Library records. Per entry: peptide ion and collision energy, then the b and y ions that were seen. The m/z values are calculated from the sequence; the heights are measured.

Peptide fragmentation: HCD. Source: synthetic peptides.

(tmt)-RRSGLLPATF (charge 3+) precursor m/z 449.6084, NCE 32
• 166.086/50.0 y1
• 267.134/21.0 y2
• 271.690/1.0 b2 2+
• 343.717/1.0 b4 2+
• 400.259/10.0 b5 2+
• 456.801/58.0 b6 2+
• 505.327/35.0 b7 2+
• 540.846/100.0 b8 2+
• 591.369/14.0 b9 2+
• 799.510/2.0 b5
• 912.594/2.0 b6

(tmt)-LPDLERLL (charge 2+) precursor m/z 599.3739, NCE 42
• 132.102/7.0 y1
• 245.186/11.0 y2
• 343.254/100.0 b1
• 401.287/27.0 y3
• 477.285/13.0 b6 2+
• 530.330/19.0 y4
• 555.334/91.0 b3
• 643.414/72.0 y5
• 668.418/28.0 b4
• 758.441/10.0 y6
• 797.461/24.0 b5
• 855.493/67.0 y7

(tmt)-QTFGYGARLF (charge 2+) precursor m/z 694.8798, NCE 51
• 166.086/15.0 y1
• 279.170/13.0 y2
• 358.229/100.0 b1
• 435.271/5.0 y3
• 459.276/62.0 b2
• 563.330/6.0 y5
• 606.345/27.0 b3
• 663.366/64.0 b4
• 726.393/2.0 y6
• 783.415/7.0 y7
• 826.430/12.0 b5
• 883.451/14.0 b6
• 930.483/3.0 y8
• 954.488/3.0 b7

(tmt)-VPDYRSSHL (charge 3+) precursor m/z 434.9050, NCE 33
• 132.102/11.0 y1
• 269.161/5.0 y2
• 329.239/38.0 b1
• 381.698/88.0 y6 2+
• 430.745/4.0 b5 2+
• 443.225/3.0 y4
• 474.261/2.0 b6 2+
• 487.738/5.0 y8 2+
• 517.777/22.0 b7 2+
• 541.318/100.0 b3
• 586.307/17.0 b8 2+
• 974.469/2.0 y8

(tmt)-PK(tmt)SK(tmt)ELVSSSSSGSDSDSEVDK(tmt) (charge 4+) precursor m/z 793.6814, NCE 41
• 376.276/97.0 y1
• 386.260/2.0 b3 2+
• 419.943/10.0 b5 3+
• 457.637/10.0 b6 3+
• 490.660/12.0 b7 3+
• 491.303/100.0 y2
• 519.671/8.0 b8 3+
• 548.682/9.0 b9 3+
• 564.889/4.0 b4 2+
• 577.692/12.0 b10 3+
• 590.371/64.0 y3
• 606.703/10.0 b11 3+
• 629.410/25.0 b5 2+
• 635.714/3.0 b12 3+
• 654.721/6.0 b13 3+
• 683.731/6.0 b14 3+
• 685.952/25.0 b6 2+
• 719.414/18.0 y4
• 735.487/21.0 b7 2+
• 779.003/14.0 b8 2+
• 806.446/23.0 y5
• 822.519/12.0 b9 2+
• 866.035/12.0 b10 2+
• 909.551/7.0 b11 2+
• 921.473/7.0 y6
• 953.067/4.0 b12 2+
• 981.577/6.0 b13 2+
• 1008.505/3.0 y7
• 1025.093/3.0 b14 2+
• 1082.607/9.0 b15 2+
• 1123.532/3.0 y8
• 1183.636/3.0 b17 2+

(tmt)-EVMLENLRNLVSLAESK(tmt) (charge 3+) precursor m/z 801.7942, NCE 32
• 359.213/72.1 b1
• 376.276/47.5 y1
• 458.281/45.9 b2
• 463.308/100.0 y2
• 589.322/31.2 b3
• 592.350/65.6 y3
• 607.842/54.1 b8 2+
• 663.387/80.3 y4
• 664.863/22.9 b9 2+
• 673.404/8.2 y10 2+
• 702.406/27.9 b4
• 721.405/39.4 b10 2+
• 729.946/11.5 y11 2+
• 770.940/85.3 b11 2+
• 776.472/37.7 y5
• 786.967/100.0 y12 2+
• 814.456/42.6 b12 2+
• 831.448/63.9 b5
• 851.488/22.9 y13 2+
• 863.504/91.8 y6
• 870.998/36.1 b13 2+
• 906.516/42.6 b14 2+
• 908.031/16.4 y14 2+
• 945.491/18.0 b6
• 962.572/27.9 y7
• 971.037/62.3 b15 2+
• 973.551/39.4 y15 2+
• 1014.553/6.6 b16 2+
• 1023.085/55.8 y16 2+
• 1189.699/14.8 y9

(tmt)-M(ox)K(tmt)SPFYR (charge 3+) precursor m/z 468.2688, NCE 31
• 175.119/100.0 y1
• 291.655/2.0 y4 2+
• 338.182/4.0 y2
• 367.735/8.0 b2 2+
• 377.206/4.0 b1
• 411.251/24.0 b3 2+
• 485.251/2.0 y3
• 513.800/55.0 y6 2+
• 533.312/65.0 b5 2+
• 582.303/32.0 y4
• 614.844/32.0 b6 2+
• 669.336/17.0 y5

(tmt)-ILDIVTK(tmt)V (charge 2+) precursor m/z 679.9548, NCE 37
• 343.254/64.0 b1
• 456.338/28.0 b2
• 475.344/20.0 y2
• 571.365/100.0 b3
• 576.392/42.0 y3
• 621.415/24.0 b7 2+
• 675.460/32.0 y4
• 684.449/35.0 b4
• 783.518/28.0 b5
• 788.544/47.0 y5
• 884.565/9.0 b6
• 903.571/23.0 y6
• 1016.655/35.0 y7

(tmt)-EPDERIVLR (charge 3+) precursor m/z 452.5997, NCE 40
• 175.119/52.0 y1
• 288.203/17.0 y2
• 328.732/26.0 y5 2+
• 359.213/56.0 b1
• 387.271/28.0 y3
• 393.253/100.0 y6 2+
• 428.722/19.0 b5 2+
• 450.767/1.0 y7 2+
• 456.266/7.0 b2
• 485.264/5.0 b6 2+
• 499.293/25.0 y8 2+
• 500.355/32.0 y4
• 534.798/5.0 b7 2+
• 571.292/67.0 b3
• 591.340/2.0 b8 2+
• 700.335/5.0 b4
• 997.579/1.0 y8

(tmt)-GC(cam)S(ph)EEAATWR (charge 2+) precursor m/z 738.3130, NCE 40
• 175.119/100.0 y1
• 287.192/31.0 b1
• 361.198/24.0 y2
• 447.222/21.0 b2
• 462.246/12.0 y3
• 533.283/14.0 y4
• 604.320/46.0 y5
• 733.363/24.0 y6
• 862.405/12.0 y7
• 872.306/8.0 b5
• 943.343/4.0 b6

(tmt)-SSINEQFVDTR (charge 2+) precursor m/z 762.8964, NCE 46
• 175.119/34.0 y1
• 276.167/100.0 y2
• 317.202/17.0 b1
• 391.194/2.0 y3
• 404.234/32.0 b2
• 517.318/16.0 b3
• 631.361/23.0 b4
• 637.330/1.0 y5
• 760.404/14.0 b5
• 765.389/2.0 y6
• 888.462/7.0 b6

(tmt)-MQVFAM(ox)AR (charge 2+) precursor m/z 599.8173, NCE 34
• 175.119/88.0 y1
• 246.156/30.0 y2
• 361.211/62.0 b1
• 489.269/70.0 b2
• 588.338/100.0 b3
• 611.297/6.0 y5
• 710.365/6.0 y6
• 735.406/64.0 b4
• 806.443/63.0 b5
• 838.424/10.0 y7
• 953.479/8.0 b6

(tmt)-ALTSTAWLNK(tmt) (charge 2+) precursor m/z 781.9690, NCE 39
• 301.207/100.0 b1
• 376.276/56.0 y1
• 414.291/64.0 b2
• 490.319/68.0 y2
• 515.339/41.0 b3
• 602.371/28.0 b4
• 603.403/48.0 y3
• 703.419/41.0 b5
• 774.456/65.0 b6
• 789.482/36.0 y4
• 860.519/18.0 y5
• 960.535/25.0 b7
• 961.567/18.0 y6
• 1048.599/14.0 y7
• 1073.619/12.0 b8
• 1149.646/12.0 y8
• 1187.662/5.0 b9
• 1262.731/7.0 y9